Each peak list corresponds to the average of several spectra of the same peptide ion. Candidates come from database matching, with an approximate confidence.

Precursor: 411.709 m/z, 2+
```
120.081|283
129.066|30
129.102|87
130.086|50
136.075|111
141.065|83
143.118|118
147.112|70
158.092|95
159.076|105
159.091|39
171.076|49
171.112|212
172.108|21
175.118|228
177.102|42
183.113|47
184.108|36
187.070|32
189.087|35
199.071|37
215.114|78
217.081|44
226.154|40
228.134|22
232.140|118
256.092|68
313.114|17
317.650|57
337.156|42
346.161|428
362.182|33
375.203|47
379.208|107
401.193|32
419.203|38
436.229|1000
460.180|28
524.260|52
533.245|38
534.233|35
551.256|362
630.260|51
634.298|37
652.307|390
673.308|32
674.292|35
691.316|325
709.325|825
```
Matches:
1. LGTDGFGR [secure]
Mods: none
Elemental formula: C35H55N11O12
Matched intensity: 83%
Cleavages seen: 7 of 7
From protein: Pyruvate dehydrogenase E1 component (aceE, P0AFG8)
Protein positions: 824-831
Order not shown by the fragments: none
Peaks accounted for:
```
120.081|283 F immonium
129.066|30 ?
129.102|87 ?
130.086|50 ?
136.075|111 ?
141.065|83 GT-H2O internal
143.118|118 a2
147.112|70 ?
158.092|95 y1-NH3
159.076|105 GT internal
159.091|39 ?
171.076|49 ?
171.112|212 b2
172.108|21 ?
175.118|228 y1
177.102|42 ?
183.113|47 ?
184.108|36 ?
187.070|32 ?
189.087|35 TD-CO internal
199.071|37 TD-H2O internal
215.114|78 y2-NH3
217.081|44 TD internal
226.154|40 ?
228.134|22 ?
232.140|118 y2
256.092|68 ?
313.114|17 ?
317.650|57 y6-H2O++
337.156|42 ?
346.161|428 y7-H2O++
362.182|33 y3-NH3
375.203|47 ?
379.208|107 y3
401.193|32 ?
419.203|38 y4-NH3
436.229|1000 y4
460.180|28 ?
524.260|52 ?
533.245|38 y5-H2O
534.233|35 y5-NH3
551.256|362 y5
630.260|51 ?
634.298|37 y6-H2O
652.307|390 y6
673.308|32 ?
674.292|35 ?
691.316|325 y7-H2O
709.325|825 y7
```

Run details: Source species: Escherichia coli. These are HCD spectra.